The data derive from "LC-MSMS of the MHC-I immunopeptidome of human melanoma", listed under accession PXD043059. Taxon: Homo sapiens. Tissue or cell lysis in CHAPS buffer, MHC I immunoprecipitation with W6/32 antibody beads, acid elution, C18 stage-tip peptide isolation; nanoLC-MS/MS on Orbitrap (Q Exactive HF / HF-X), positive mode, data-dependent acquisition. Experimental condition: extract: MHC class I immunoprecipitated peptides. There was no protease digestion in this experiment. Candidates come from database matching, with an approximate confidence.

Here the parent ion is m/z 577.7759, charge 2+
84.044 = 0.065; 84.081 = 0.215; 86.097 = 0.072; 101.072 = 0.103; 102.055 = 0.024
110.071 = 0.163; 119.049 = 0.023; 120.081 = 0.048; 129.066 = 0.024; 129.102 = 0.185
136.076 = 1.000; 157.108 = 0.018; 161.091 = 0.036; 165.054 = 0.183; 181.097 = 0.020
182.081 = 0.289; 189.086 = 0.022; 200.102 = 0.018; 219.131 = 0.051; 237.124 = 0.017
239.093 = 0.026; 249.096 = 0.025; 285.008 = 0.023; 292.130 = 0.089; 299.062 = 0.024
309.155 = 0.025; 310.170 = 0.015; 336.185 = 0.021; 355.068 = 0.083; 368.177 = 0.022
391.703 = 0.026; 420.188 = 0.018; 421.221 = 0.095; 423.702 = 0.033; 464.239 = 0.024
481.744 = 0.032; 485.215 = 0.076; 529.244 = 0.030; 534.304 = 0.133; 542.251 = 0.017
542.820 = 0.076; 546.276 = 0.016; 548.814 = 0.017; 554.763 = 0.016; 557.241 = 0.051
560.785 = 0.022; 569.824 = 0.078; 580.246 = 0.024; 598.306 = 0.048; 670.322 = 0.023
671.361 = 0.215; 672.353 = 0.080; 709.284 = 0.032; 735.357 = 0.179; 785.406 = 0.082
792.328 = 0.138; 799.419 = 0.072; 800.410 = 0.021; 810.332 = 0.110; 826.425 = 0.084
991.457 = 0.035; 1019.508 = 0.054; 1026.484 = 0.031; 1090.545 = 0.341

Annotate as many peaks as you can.
182.081 [y1 +Y]; 485.215 [y3 +RM[Oxidation]]; 598.306 [y4 +I]; 735.357 [y5 +H]; 368.177 [y5^2]; 1026.484 [y7 +YQ]; 542.251 [y8^2 +G]; 129.066 [b2 +AG]; 292.130 [b3 +Y]; 420.188 [b4 +Q]; 557.241 [b5 +H]; 670.322 [b6 +I]; 826.425 [b7 +R]; 534.304 [y4-CH4SO]; 671.361 [y5-CH4SO]; 336.185 [y5-CH4SO^2]; 799.419 [y6-CH4SO]; 423.702 [y6-NH3^2]; 101.072 [a2]; 84.044 [Imm-Q-NH3]; 86.097 [Imm-L/I]; 110.071 [Imm-H]; 136.076 [Imm-Y]

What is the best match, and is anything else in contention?
AGYQHIRM[Oxidation]Y
Confidence: near certain, 99%